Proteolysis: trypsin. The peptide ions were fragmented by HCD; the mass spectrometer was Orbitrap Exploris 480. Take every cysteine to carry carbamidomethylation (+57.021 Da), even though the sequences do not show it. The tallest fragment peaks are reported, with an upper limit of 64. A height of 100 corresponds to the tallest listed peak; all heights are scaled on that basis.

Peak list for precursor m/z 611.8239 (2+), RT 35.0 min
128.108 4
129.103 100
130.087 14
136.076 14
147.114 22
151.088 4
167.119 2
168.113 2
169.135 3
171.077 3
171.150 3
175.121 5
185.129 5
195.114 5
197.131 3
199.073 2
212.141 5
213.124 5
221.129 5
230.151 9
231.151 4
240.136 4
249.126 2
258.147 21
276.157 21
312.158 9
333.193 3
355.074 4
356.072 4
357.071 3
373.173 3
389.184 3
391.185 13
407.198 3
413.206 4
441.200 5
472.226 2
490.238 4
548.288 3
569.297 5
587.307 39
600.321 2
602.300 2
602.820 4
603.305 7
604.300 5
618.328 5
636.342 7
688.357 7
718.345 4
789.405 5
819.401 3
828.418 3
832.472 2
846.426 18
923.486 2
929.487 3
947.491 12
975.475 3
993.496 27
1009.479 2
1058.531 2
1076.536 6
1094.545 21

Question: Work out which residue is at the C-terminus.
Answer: The residue is lysine (K).

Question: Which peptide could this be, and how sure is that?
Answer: KTFGTTPVDEK [99%]

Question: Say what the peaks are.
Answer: 129.103 y1-H2O; 130.087 y1-NH3; 147.114 y1; 169.135 internal PV-CO; 197.131 internal PV; 212.141 b2-H2O; 213.124 b2-NH3; 221.129 internal TF-CO; 230.151 b2; 249.126 internal TF; 258.147 y2-H2O; 276.157 y2; 312.158 internal PVD; 373.173 y3-H2O; 391.185 y3; 407.198 internal TFGT; 413.206 internal TPVD; 441.200 internal PVDE; 569.297 y5-H2O; 587.307 y5; 602.820 p-H2O++; 603.305 p-NH3++; 618.328 b6-H2O; 636.342 b6; 688.357 y6; 789.405 y7; 828.418 y8-H2O; 846.426 y8; 929.487 b9-H2O; 947.491 b9; 993.496 y9; 1058.531 b10-H2O; 1076.536 b10; 1094.545 y10

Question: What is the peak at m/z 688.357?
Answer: m/z 688.357, ion y6, the last 6 residues (TPVDEK), charge 1+.

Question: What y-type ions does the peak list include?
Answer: y1, y2, y3, y5, y6, y7, y8, y9 and y10.

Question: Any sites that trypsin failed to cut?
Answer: 1, after K1.